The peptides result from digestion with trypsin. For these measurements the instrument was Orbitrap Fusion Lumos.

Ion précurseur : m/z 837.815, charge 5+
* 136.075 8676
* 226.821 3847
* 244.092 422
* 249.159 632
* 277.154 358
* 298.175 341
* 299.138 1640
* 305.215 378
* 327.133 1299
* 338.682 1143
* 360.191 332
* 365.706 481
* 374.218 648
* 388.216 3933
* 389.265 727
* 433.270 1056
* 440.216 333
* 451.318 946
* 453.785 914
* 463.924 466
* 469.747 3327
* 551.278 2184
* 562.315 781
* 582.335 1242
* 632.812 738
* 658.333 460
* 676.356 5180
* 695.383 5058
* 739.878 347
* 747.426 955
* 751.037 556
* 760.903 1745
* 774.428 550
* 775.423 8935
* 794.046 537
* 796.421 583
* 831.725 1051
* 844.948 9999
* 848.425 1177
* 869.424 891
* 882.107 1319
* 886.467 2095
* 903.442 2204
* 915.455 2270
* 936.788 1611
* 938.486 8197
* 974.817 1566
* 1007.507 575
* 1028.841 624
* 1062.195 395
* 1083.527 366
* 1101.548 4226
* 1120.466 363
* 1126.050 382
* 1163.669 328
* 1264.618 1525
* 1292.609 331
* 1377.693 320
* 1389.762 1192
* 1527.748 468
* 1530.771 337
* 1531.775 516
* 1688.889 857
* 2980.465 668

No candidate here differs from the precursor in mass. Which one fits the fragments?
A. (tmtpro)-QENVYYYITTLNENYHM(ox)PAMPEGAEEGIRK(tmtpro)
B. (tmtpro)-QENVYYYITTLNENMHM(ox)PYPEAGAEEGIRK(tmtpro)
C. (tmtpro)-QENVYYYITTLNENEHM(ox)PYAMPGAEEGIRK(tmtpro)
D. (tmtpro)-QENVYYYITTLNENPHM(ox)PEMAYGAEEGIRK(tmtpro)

Answer: A ((tmtpro)-QENVYYYITTLNENYHM(ox)PAMPEGAEEGIRK(tmtpro)).

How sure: very high, 99%
Assigned peaks: 451.318 is y1, 389.265 is y4^2, 453.785 is y5^2, 1163.669 is y8, 582.335 is y8^2, 1389.762 is y10, 695.383 is y10^2, 463.924 is y10^3, 760.903 is y11^2, 796.421 is y12^2, 1688.889 is y13, 844.948 is y13^2, 658.333 is y15^3, 831.725 is y19^3, 869.424 is y20^3, 936.788 is y22^3, 1028.841 is y24^3, 433.270 is b1, 562.315 is b2, 676.356 is b3, 775.423 is b4, 938.486 is b5, 1101.548 is b6, 1264.618 is b7, 1377.693 is b8, 747.426 is a4, 244.092 is internal EN, 249.159 is internal YI-CO, 277.154 is internal YI, 299.138 is internal YY-CO, 327.133 is internal YY, 440.216 is internal YYI, 136.075 is Imm-Y, 305.215 is whole tag